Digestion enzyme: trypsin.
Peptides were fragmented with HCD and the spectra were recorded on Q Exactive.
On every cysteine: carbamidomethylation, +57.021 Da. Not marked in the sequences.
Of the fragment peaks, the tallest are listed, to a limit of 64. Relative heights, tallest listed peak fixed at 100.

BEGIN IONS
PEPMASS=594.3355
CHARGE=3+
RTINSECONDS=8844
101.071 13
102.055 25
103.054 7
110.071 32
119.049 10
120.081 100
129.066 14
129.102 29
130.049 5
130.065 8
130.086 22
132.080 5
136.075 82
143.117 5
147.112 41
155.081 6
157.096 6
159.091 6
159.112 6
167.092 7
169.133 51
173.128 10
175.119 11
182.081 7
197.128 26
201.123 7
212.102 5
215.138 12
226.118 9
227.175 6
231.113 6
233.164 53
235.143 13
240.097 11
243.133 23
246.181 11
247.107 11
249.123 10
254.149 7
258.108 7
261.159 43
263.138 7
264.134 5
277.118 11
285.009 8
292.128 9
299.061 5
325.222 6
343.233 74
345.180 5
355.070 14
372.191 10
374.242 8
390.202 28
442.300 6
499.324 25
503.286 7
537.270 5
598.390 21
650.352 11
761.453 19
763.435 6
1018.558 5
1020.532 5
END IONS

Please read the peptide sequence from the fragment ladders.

The precursor has m/z 594.3355 and charge 3+, which gives a neutral mass of 1779.985 Da.

y ions, from the C-terminus, starting at water plus a proton (19.018):
y1 147.112: +128.094 = K
y2 246.181: +99.069 = V
y3 343.233: +97.052 = P
y4 442.300: +99.067 = V
y5 499.324: +57.024 = G
y6 598.390: +99.066 = V
y7 761.453: +163.063 = Y
y9 1018.558: +257.105 = a gap that may be A + W, or E + Q (this step gives no order)
From the final y ion to the full peptide (MH+): 762.43 = unidentified residues

b series, N-terminal end first, starting from the mass of a proton (1.007):
b2 261.159: +260.152 = a gap that may be F + L/I (this step gives no order)
b3 374.242: +113.083 = L/I
b4 503.286: +129.044 = E
b5 650.352: +147.066 = F
b6 763.435: +113.083 = L/I
b8 1020.532: +257.097 = a gap that may be A + W, or C(+57.02) + P, or E + Q (this step gives no order)

What the steps support is [gap 260.152]LEFL[gap 257.097]YVGVPVK; they leave the rest open. Any L could be I.

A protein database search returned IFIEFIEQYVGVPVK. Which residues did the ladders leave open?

260.152 Da is IF, whose residues add up to 260.152.
257.097 Da is EQ, whose residues add up to 257.101.
Whole peptide: calculated 1779.981 Da, measured 1779.985.

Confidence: firm, 99%
Annotation: 120.08: Imm-F | 136.08: Imm-Y | 343.23: y3 | 233.16: a2 | 169.13: internal VP-CO | 261.16: b2 | 147.11: y1 | 129.10: y1-H2O | 390.20: internal FIE | 197.13: internal VP | 102.06: Imm-E | 499.32: y5 | 243.13: internal IE | 130.09: y1-NH3 | 598.39: y6 | 761.45: y7 | 235.14: internal YV-CO | 101.07: Imm-Q | 215.14: internal IE-CO | 650.35: b5 | 240.10: internal EQ-H2O | 277.12: internal EF | 246.18: y2 | 249.12: internal EF-CO | 372.19: internal FIE-H2O | 292.13: internal QY | 374.24: b3 | 254.15: internal GVP | 503.29: b4 | 263.14: internal YV | 258.11: internal EQ | 763.44: b6 | 442.30: y4 | 157.10: internal VG | 325.22: y3-H2O | 1018.56: y9 | 537.27: internal FIEF | 1020.53: b8 | 264.13: internal QY-CO